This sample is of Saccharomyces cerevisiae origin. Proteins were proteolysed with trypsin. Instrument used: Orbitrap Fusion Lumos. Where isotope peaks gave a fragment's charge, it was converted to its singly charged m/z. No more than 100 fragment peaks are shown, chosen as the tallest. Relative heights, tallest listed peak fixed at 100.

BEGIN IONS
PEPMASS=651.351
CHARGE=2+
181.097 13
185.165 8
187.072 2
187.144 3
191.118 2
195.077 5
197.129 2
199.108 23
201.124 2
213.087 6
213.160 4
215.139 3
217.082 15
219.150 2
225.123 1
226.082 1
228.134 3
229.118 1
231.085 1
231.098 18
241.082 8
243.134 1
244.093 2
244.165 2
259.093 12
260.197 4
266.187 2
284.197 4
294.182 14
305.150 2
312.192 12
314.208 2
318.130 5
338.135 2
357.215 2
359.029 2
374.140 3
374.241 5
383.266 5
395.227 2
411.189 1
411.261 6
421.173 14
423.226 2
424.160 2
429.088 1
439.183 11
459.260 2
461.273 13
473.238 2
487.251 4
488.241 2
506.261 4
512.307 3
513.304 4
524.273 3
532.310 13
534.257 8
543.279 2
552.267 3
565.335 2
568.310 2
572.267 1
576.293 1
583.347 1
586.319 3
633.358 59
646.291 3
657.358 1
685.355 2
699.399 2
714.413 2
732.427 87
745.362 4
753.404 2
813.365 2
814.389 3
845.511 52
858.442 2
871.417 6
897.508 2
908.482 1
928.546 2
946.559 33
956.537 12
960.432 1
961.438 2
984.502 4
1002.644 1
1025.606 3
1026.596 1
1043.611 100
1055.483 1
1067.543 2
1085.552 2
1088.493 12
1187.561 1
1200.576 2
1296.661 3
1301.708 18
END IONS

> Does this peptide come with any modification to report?
No, nothing to report.

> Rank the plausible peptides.
EEPTIVTASNLK
How sure: 99%

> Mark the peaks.
181.097 -> internal PT-H2O, 185.165 -> internal IV-CO, 187.144 -> internal TI-CO, 197.129 -> internal TI-H2O, 199.108 -> internal PT, 201.124 -> internal VT, 213.160 -> internal IV, 215.139 -> internal TI, 228.134 -> internal NL, 231.098 -> a2, 241.082 -> b2-H2O, 259.093 -> b2, 260.197 -> y2, 294.182 -> internal PTI-H2O, 312.192 -> internal PTI, 314.208 -> internal TIV, 338.135 -> b3-H2O, 357.215 -> y3-NH3, 374.241 -> y3, 411.261 -> internal PTIV, 439.183 -> b4-H2O, 461.273 -> y4, 512.307 -> internal PTIVT, 513.304 -> y10-H2O²⁺, 532.310 -> y5, 552.267 -> b5-H2O, 583.347 -> internal PTIVTA, 633.358 -> y6, 714.413 -> y7-H2O, 732.427 -> y7, 845.511 -> y8, 928.546 -> y9-H2O, 946.559 -> y9, 1025.606 -> y10-H2O, 1043.611 -> y10

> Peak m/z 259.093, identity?
Peak at m/z 259.093, assigned b2: the first 2 residues (EE), charge 1+.

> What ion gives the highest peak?
m/z 1043.611, ion y10, the last 10 residues (PTIVTASNLK), charge 1+.